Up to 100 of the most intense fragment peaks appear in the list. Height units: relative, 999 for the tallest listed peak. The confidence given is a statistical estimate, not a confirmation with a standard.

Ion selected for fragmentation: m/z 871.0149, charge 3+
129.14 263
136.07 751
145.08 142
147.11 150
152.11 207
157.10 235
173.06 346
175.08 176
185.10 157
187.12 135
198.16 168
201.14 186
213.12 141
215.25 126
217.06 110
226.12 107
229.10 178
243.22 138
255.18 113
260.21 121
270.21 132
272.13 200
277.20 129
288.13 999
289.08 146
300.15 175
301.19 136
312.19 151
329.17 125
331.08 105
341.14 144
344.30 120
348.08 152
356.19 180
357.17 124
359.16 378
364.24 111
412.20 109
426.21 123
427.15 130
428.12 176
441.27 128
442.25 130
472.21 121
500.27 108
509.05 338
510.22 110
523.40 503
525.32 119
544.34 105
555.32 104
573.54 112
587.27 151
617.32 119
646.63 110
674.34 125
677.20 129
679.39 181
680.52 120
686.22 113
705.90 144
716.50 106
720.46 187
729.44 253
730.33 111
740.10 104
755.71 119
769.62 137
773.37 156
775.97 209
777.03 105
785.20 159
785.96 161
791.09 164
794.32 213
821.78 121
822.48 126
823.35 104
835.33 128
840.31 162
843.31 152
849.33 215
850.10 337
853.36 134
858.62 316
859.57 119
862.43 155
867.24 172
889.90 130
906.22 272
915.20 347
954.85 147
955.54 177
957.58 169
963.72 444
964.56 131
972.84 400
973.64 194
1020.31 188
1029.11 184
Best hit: DGDALDLEES[Phospho]S[Phospho]SSEHAERPPGPR
Match probability: 25%
Runners-up: DGDALDLEESSS[Phospho]S[Phospho]EHAERPPGPR (25%); DGDALDLEES[Phospho]SS[Phospho]SEHAERPPGPR (15%); DGDALDLEESS[Phospho]S[Phospho]SEHAERPPGPR (15%); something unlisted (20%)
Observed mass: 2610.023 Da
Ions assigned, assuming the first: y1 +R = 175.08; y2 +P = 272.13; y3 +G = 329.17; y4 +P = 426.21; y5 +P = 523.40; y6 +R = 679.39; y9(2+) +HAE = 509.05; b2 +DG = 173.06; b3 +D = 288.13; b4 +A = 359.16; b5 +L = 472.21; b6 +D = 587.27; y1-18 = 157.10; y2-17 = 255.18; y3-17 = 312.19; b4-18 = 341.14; b16-98(2+) = 853.36; a2 = 145.08

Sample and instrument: Organism: Mus musculus. Data were collected on Orbitrap Fusion Lumos. Low-resolution MS/MS; allow 0.5 m/z on fragment masses.